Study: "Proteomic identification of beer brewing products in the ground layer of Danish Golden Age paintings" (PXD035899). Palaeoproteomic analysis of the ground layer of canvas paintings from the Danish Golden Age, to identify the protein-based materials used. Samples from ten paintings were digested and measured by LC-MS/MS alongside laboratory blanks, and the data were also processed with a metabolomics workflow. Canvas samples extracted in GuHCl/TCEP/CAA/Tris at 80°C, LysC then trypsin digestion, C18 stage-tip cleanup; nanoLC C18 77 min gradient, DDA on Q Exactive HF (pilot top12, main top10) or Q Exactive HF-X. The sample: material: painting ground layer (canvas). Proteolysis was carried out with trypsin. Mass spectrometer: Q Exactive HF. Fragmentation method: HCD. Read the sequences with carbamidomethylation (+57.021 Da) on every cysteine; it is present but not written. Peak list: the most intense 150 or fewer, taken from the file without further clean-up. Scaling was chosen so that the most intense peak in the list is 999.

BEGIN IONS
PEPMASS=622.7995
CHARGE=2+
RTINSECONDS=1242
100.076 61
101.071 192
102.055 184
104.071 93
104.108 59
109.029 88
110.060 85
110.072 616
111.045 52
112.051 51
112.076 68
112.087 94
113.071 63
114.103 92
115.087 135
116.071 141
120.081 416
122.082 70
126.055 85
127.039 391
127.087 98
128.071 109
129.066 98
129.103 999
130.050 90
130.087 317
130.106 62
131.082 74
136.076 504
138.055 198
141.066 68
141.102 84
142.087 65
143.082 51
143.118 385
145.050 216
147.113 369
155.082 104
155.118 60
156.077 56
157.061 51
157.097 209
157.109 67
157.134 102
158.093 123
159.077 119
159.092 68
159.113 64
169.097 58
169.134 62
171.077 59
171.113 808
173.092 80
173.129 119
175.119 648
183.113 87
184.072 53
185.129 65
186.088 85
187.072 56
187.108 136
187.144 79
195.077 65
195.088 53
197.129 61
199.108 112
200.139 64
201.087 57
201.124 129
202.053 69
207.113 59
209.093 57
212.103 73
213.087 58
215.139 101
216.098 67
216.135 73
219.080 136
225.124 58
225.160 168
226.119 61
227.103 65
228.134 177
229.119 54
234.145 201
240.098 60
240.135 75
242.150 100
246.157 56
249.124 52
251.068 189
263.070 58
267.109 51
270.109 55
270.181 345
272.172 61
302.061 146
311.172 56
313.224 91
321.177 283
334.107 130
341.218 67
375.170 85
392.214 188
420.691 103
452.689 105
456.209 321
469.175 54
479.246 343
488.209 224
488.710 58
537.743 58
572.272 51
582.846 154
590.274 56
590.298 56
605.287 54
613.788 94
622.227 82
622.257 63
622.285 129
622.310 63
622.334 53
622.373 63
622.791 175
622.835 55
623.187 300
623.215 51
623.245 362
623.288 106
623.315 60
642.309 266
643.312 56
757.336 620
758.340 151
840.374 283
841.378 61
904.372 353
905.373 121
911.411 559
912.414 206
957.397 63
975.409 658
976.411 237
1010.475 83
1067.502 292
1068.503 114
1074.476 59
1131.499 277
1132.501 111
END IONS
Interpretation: IGVAM(ox)DYSASSK
Est. probability: 99%
Elemental formula: C52H85N13O20S
Mass error: +7.2 ppm
Cleavages seen: 11 of 11
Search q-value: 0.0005
Measured neutral mass: 1243.584 Da
Order not shown by the fragments: none
Interpreted peaks:
129.103: y1-H2O
130.087: y1-NH3
130.106: y1-H2O+i
136.076: imm(Y)
143.118: a2
147.113: y1
171.113: b2
216.135: y2-H2O
228.134: GVA internal
234.145: y2
270.181: b3
313.224: a4
321.177: y3
334.107: AM(ox)D internal
341.218: b4
375.170: GVAM(ox) internal
392.214: y4
420.691: y8-CH4SO^2
452.689: y8^2
456.209: y9-CH4SO^2
479.246: y5
488.209: y9^2
488.710: y9^2+i
537.743: y10^2
613.788: p-H2O^2
622.791: p^2
642.309: y6
643.312: y6+i
757.336: y7
758.340: y7+i
840.374: y8-CH4SO
841.378: y8-CH4SO+i
904.372: y8
905.373: y8+i
911.411: y9-CH4SO
912.414: y9-CH4SO+i
957.397: y9-H2O
975.409: y9
976.411: y9+i
1010.475: y10-CH4SO
1067.502: y11-CH4SO
1068.503: y11-CH4SO+i
1074.476: y10
1131.499: y11
1132.501: y11+i